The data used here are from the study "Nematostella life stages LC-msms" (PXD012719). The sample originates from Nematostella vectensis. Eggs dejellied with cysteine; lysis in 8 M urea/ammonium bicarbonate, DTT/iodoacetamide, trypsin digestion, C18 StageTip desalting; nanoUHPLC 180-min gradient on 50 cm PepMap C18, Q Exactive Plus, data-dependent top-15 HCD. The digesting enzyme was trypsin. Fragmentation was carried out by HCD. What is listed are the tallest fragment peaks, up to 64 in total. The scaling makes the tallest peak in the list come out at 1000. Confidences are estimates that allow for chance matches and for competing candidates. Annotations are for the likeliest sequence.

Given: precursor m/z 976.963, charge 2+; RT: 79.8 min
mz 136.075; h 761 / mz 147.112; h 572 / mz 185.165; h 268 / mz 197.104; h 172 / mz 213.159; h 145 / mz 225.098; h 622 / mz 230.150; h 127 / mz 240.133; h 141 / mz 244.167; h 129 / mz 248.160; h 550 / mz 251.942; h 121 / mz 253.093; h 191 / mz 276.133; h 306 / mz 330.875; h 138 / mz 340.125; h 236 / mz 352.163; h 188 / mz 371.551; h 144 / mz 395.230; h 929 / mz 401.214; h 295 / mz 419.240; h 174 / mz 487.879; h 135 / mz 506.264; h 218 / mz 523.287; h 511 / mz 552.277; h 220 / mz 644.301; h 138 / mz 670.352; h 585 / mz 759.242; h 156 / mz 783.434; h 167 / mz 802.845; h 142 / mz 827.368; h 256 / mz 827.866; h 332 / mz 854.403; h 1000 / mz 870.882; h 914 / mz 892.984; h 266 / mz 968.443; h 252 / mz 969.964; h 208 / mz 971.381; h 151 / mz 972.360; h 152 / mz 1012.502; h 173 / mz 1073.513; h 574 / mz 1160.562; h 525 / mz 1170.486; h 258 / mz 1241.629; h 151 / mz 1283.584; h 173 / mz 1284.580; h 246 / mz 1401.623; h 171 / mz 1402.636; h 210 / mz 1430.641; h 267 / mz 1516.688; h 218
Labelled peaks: y1 147.112 | y2 248.160 | y3 395.230 | y4 523.287 | y5 670.352 | y6 783.434 | y11 1241.629 | y12 1401.623 | y13 1516.688 | y14++ 827.368 | y15++ 870.882 | b2 213.159 | b5 552.277 | b9 971.381 | b11 1170.486 | b12 1283.584 | b13 1430.641 | y2-H2O 230.150 | y4-NH3 506.264 | b4-H2O 419.240 | a2 185.165 | a13 1402.636 | p-NH3++ 968.443 | SH-CO internal 197.104 | SH internal 225.098 | HD internal 253.093 | FQ internal 276.133 | SHD internal 340.125 | y14++ M+1 827.866 | b12 M+1 1284.580
What it could be: {"LVSHDC[Carbamidomethyl]SGDQALFQFTK": "99%"}
Mods: carbamidomethylation on C6
Elemental formula: C85H129N23O28S
Explained intensity: 64%
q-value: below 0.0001
From protein: EGF-like domain-containing protein (NEMVEDRAFT_v1g213913, A7SKZ9)
Taxon: Nematostella vectensis
Neutral mass: 1951.911 Da
Residues whose order the peaks leave open: L1-V2, S7-D9, Q10-A11